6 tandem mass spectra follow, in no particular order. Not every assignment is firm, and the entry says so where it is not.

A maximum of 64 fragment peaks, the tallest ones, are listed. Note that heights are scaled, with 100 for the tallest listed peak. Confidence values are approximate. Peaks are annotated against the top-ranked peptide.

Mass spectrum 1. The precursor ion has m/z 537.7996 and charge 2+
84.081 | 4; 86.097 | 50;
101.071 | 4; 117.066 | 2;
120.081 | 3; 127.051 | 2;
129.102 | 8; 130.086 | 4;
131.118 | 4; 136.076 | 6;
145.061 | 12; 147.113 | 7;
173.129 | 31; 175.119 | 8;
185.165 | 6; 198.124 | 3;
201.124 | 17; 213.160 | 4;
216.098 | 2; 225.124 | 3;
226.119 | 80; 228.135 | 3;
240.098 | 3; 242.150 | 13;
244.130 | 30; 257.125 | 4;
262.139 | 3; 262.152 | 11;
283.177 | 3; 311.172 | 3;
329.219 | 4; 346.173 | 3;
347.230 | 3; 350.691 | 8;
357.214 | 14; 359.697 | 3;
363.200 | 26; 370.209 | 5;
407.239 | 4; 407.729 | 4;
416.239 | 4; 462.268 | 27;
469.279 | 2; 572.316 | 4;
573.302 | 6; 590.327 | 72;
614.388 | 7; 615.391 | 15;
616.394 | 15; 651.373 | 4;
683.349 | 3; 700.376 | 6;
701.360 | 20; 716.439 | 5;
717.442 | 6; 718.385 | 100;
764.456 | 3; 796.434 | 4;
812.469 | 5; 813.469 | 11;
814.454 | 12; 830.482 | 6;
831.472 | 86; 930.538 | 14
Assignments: 175.12 [y1 +R], 262.15 [y2 +S], 363.20 [y3 +T], 462.27 [y4 +V], 590.33 [y5 +Q], 718.39 [y6 +Q], 359.70 [y6 2+], 831.47 [y7 +L], 416.24 [y7 2+], 930.54 [y8 +V], 346.17 [y3-NH3], 572.32 [y5-H2O], 573.30 [y5-NH3], 700.38 [y6-H2O], 701.36 [y6-NH3], 350.69 [y6-H2O 2+], 407.73 [y7-NH3 2+], 225.12 [b2-H2O], 173.13 [internal VT-CO], 185.17 [internal VL-CO], 201.12 [internal VT], 213.16 [internal VL], 228.14 [internal QV], 242.15 [internal LQ], 257.13 [internal QQ], 370.21 [internal LQQ], 469.28 [internal VLQQ], 86.10 [immonium L/I], 101.07 [immonium Q]
Best match: [Acetyl]-TVLQQVTSR at M+1
Probability: 90%

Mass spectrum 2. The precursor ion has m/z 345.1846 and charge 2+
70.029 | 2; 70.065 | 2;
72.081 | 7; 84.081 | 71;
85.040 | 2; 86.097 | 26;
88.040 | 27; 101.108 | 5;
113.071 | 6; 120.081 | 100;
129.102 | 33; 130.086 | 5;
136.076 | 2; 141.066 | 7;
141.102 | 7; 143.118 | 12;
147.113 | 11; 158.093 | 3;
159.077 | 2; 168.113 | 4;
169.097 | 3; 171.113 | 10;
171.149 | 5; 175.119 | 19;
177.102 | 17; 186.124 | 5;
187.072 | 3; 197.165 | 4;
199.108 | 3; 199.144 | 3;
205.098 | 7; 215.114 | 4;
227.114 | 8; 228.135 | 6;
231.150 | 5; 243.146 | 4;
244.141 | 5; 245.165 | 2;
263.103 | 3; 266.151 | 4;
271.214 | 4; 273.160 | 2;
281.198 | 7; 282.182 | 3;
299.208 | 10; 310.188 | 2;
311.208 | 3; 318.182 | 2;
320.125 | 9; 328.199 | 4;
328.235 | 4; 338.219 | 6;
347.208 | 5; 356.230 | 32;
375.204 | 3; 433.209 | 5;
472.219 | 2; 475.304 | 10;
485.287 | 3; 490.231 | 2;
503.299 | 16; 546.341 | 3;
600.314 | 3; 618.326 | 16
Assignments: nothing assigned
Best match: no reliable match

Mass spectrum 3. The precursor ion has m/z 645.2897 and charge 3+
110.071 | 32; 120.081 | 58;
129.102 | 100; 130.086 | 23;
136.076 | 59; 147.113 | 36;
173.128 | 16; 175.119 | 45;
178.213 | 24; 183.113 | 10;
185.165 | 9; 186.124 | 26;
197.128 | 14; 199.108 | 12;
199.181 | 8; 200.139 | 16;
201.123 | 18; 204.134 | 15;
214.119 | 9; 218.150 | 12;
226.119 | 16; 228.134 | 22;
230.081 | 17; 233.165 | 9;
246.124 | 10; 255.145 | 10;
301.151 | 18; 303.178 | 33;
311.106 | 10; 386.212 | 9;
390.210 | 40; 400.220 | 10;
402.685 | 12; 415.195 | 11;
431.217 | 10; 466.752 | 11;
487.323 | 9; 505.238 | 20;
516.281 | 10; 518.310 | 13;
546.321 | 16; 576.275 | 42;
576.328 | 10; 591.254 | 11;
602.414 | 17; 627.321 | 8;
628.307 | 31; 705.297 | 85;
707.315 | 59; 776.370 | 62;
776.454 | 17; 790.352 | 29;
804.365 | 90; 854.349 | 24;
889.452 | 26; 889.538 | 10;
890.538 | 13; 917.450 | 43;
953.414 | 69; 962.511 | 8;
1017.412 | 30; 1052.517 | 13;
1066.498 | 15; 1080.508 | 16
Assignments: 175.12 [y1 +R], 303.18 [y3 +GA], 390.21 [y4 +S], 505.24 [y5 +D], 576.28 [y6 +A], 707.32 [y7 +M], 854.35 [y8 +M[Oxidation]], 1017.41 [y9 +Y], 591.25 [b5], 705.30 [b6 +N], 804.37 [b7 +V], 402.69 [b7 2+], 917.45 [b8 +I], 1080.51 [b9 +Y], 790.35 [y8-CH4SO], 953.41 [y9-CH4SO], 1066.50 [y10-CH4SO], 776.37 [a7], 889.45 [a8], 1052.52 [a9], 186.12 [internal NV-CO], 214.12 [internal NV], 311.11 [internal YM[Oxidation]], 120.08 [immonium F], 136.08 [immonium Y]
Best match: DRDGFNVIYM[Oxidation]MADSGAR
Probability: 95%

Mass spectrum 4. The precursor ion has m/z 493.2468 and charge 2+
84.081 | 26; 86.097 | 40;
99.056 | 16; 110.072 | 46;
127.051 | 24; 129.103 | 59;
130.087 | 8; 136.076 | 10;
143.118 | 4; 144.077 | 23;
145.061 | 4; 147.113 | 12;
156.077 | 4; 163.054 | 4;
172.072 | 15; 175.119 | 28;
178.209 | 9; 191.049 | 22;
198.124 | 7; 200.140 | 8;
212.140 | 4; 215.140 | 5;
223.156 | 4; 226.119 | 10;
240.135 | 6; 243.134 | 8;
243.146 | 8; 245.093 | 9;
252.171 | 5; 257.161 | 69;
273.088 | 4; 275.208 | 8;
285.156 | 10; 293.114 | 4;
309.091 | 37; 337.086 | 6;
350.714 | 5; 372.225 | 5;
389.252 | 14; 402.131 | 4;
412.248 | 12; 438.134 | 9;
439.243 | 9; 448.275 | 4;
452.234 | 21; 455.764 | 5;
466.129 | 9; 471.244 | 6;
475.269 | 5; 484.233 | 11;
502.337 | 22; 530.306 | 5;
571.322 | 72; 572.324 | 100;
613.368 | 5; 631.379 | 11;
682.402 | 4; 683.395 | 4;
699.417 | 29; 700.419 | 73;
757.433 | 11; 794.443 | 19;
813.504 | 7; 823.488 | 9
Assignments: nothing assigned
Best match: unidentified

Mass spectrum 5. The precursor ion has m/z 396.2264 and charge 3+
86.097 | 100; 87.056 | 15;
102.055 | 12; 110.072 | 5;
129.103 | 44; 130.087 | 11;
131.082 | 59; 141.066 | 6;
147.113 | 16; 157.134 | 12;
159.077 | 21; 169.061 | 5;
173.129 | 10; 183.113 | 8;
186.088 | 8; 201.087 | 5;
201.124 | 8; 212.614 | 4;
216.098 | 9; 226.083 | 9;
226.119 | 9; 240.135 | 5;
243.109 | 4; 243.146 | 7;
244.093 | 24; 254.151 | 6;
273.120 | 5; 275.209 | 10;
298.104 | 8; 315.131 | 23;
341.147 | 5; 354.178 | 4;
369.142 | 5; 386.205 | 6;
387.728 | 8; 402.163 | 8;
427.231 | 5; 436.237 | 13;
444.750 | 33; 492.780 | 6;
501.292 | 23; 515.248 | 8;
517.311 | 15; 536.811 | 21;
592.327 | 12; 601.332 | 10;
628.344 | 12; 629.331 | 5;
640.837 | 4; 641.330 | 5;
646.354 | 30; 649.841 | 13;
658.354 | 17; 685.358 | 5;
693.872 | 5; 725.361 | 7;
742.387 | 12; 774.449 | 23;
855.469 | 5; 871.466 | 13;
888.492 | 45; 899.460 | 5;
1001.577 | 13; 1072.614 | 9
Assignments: 147.11 [y1 +K], 275.21 [y2 +K], 517.31 [y4 +NQ], 646.35 [y5 +E], 774.45 [y6 +K], 387.73 [y6 2+], 888.49 [y7 +N], 444.75 [y7 2+], 1001.58 [y8 +I], 501.29 [y8 2+], 1072.61 [y9 +A], 536.81 [y9 2+], 129.10 [y1-H2O], 130.09 [y1-NH3], 628.34 [y5-H2O], 629.33 [y5-NH3], 871.47 [y7-NH3], 436.24 [y7-NH3 2+], 492.78 [y8-NH3 2+], 592.33 [precursor 2+], 216.10 [internal EN-CO], 226.08 [internal EN-H2O], 243.11 [internal NQ], 243.15 [internal NK], 244.09 [internal EN], 86.10 [immonium L/I], 87.06 [immonium N], 102.06 [immonium E]
Best match: [Glu->pyro-Glu]-EAINKENQKK at M+3
Probability: 90%

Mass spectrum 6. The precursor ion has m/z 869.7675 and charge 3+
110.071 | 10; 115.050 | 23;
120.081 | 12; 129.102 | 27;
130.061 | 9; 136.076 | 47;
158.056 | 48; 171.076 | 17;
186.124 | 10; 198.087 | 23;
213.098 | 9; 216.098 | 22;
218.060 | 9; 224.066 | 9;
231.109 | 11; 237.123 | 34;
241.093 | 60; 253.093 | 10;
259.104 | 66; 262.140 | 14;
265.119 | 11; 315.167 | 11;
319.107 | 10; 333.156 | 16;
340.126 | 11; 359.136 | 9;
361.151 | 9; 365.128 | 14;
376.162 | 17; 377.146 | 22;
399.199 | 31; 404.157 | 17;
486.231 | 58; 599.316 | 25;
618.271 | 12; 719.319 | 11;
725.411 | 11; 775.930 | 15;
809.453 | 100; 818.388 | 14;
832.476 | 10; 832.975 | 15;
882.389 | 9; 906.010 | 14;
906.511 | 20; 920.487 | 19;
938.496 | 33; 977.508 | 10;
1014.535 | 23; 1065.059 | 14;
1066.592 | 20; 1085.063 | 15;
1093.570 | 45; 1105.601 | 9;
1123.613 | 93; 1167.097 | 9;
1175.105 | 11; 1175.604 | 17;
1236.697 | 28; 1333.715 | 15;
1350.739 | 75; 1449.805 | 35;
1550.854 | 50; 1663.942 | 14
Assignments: 262.14 [y2 +DK], 399.20 [y3 +H], 486.23 [y4 +S], 599.32 [y5 +I], 809.45 [y7 +PI], 938.50 [y8 +E], 1066.59 [y9 +K], 1123.61 [y10 +G], 1236.70 [y11 +I], 1350.74 [y12 +N], 1449.81 [y13 +V], 725.41 [y13 2+], 1550.85 [y14 +T], 775.93 [y14 2+], 1663.94 [y15 +L], 832.48 [y15 2+], 906.01 [y16 2+ +F], 1014.54 [y18 2+ +GC[Carbamidomethyl]], 1065.06 [y19 2+ +T], 1093.57 [y20 2+ +G], 1175.11 [y21 2+ +Y], 129.10 [y1-H2O], 920.49 [y8-H2O], 1105.60 [y10-H2O], 1333.72 [y12-NH3], 977.51 [y17-NH3 2+], 1085.06 [y20-NH3 2+], 186.12 [internal GK], 198.09 [internal GTG-H2O], 216.10 [internal GTG], 218.06 [internal GC[Carbamidomethyl]], 237.12 [internal TY-CO], 253.09 [internal HD], 265.12 [internal TY], 315.17 [internal TVN], 319.11 [internal TGC[Carbamidomethyl]], 340.13 [internal SHD], 365.13 [internal GC[Carbamidomethyl]F], 110.07 [immonium H], 120.08 [immonium F], 136.08 [immonium Y], 832.98 [y15 2+ iso1], 906.51 [y16 2+ iso1], 1175.60 [y21 2+ iso1]
Best match: [Acetyl]-N[Deamidated]TYGTGC[Carbamidomethyl]FLTVNIGKEPIISHDK
Probability: 90%
Competing matches: [Acetyl]-NTYGTGC[Carbamidomethyl]FLTVNIGKEPIISHDK at M+1, probability 10%

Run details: Taxon: Borreliella burgdorferi. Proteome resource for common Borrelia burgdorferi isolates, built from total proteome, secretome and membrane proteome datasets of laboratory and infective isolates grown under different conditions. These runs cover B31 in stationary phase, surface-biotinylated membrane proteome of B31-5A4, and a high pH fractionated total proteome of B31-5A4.